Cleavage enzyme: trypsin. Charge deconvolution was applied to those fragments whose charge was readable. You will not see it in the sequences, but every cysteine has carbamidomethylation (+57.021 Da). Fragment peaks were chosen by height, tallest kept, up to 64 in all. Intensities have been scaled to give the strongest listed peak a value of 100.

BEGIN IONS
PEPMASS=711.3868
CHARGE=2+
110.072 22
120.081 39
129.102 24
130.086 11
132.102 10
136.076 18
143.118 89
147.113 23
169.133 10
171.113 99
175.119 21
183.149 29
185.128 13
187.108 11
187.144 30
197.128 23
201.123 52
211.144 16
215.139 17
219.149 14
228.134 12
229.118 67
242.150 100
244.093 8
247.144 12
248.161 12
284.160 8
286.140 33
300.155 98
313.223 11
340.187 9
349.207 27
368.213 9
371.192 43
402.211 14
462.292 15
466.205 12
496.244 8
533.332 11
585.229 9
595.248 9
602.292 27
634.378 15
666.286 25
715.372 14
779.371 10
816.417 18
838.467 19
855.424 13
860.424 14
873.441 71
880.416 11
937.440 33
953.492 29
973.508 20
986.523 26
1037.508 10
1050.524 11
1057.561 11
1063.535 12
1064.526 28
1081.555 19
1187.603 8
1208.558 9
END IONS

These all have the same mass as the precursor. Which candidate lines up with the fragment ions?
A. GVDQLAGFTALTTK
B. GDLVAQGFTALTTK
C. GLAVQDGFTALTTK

C fits best.

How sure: very high, 99%
Peak identities: y1 = 147.113, y2 = 248.161, y3 = 349.207, y4 = 462.292, y5 = 533.332, y6 = 634.378, y8 = 838.467, y9 = 953.492, y10 = 1081.555, b2 = 171.113, b3 = 242.150, y1-H2O = 129.102, y1-NH3 = 130.086, y10-H2O = 1063.535, y10-NH3 = 1064.526, a2 = 143.118, Imm-F = 120.081